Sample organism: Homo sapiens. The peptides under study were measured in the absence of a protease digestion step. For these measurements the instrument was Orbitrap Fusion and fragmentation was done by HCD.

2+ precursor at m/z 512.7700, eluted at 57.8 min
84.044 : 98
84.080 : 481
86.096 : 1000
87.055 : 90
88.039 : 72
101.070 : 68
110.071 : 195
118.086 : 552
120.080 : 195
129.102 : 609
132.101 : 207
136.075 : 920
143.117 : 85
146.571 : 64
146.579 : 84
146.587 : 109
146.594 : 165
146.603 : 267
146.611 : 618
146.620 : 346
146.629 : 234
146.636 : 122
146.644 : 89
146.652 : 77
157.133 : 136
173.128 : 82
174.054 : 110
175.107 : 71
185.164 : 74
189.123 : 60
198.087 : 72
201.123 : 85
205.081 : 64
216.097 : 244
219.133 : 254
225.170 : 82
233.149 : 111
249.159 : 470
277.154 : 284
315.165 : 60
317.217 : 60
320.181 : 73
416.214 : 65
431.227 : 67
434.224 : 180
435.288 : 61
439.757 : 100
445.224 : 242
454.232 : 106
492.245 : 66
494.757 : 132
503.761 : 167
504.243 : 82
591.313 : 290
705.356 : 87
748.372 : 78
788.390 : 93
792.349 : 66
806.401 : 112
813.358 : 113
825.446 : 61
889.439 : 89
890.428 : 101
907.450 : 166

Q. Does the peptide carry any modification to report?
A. Nope.

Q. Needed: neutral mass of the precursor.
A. From (m/z − 1.00728) × 2 we get 1023.525 Da.

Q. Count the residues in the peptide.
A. Residues: 9.

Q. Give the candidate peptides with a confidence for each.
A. YLTNVNTTV, near certain

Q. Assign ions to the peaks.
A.
y1 118.086
y2 219.133
y3 320.181
y4 434.224
b2 277.154
b4 492.245
b5 591.313
b6 705.356
b7 806.401
b8 907.450
y2-H2O 201.123
y4-H2O 416.214
b7-H2O 788.390
b8-H2O 889.439
b8-NH3 890.428
a2 249.159
precursor-H2O(2+) 503.761
int TN-H2O 198.087
int TN 216.097
int TNV 315.165
L/I immonium 86.096
N immonium 87.055
Y immonium 136.075